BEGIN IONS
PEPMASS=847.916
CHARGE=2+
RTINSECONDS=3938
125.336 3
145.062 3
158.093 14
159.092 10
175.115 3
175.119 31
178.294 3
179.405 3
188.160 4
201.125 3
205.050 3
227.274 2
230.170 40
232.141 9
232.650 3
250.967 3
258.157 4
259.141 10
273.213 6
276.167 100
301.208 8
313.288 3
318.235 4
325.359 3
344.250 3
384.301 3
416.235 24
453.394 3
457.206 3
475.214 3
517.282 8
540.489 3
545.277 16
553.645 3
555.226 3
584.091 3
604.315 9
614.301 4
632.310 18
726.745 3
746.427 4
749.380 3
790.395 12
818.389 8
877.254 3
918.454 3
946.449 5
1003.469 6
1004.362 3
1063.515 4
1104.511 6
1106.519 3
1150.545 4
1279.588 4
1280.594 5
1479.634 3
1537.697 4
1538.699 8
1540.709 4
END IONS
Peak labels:
175.119	y1+ +R
276.167	y2+ +T
749.380	y7+
1063.515	y9+ +WQ
1150.545	y10+ +S
1279.588	y11+ +E
301.208	b1+ +(+229.16)-A
416.235	b2+ +D
545.277	b3+ +E
632.310	b4+ +S
818.389	b5+ +W
946.449	b6+ +Q
1003.469	b7+ +G
1104.511	b8+ +T
158.093	y1-NH3+
258.157	y2-H2O+
259.141	y2-NH3+
475.214	y4-NH3+
614.301	b4-H2O+
273.213	a1+
517.282	a3+
604.315	a4+
790.395	a5+
918.454	a6+
201.125	int TV
159.092	imm W
230.170	intact tag
1280.594	y11+ isotope
Peptide: (+229.16)-ADESWQGTVTDTR (confidence 99%)
Mods: a TMT 6/10/11-plex tag on the N-terminus
Theoretical neutral mass: 1693.8110 Da
Cleavages seen: 10 of 12
Species: Mus musculus
Precursor neutral mass: 1693.817 Da
Order not fixed by the main ion series: V9-D11

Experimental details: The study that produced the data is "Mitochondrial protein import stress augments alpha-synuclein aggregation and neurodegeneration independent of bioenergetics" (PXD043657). The specimen is from Mus musculus. The sample: material: spinal cord, Triton X-100 insoluble fraction; extract: 0.5% Triton X-100 insoluble fraction. Protein digestion was performed with trypsin. The instrument used was Orbitrap Fusion Lumos.